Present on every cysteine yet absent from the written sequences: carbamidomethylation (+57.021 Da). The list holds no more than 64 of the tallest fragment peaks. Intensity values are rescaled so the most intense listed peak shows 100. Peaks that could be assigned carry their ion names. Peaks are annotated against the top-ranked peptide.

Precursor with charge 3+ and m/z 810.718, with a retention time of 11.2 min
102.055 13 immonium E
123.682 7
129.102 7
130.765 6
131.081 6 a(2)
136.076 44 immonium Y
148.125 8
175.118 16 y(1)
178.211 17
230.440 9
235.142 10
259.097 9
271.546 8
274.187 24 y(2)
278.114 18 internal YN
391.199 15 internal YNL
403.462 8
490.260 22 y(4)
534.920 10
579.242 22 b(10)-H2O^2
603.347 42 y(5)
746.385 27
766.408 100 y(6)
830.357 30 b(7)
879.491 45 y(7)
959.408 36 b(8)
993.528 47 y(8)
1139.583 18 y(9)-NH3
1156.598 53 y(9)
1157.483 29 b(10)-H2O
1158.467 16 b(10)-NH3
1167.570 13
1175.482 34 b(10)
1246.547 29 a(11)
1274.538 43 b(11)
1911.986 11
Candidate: SAEREEQEESVYNLYISEVR (confidence 0.99)
PTMs: none | Chemical formula: C103H160N28O40 | Explained intensity: 82% | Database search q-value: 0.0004 | Observed mass: 2429.132 Da

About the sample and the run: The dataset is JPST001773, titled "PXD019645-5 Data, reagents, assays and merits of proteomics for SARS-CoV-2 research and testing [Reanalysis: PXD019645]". Protease: trypsin. MS instrument: Orbitrap Fusion Lumos.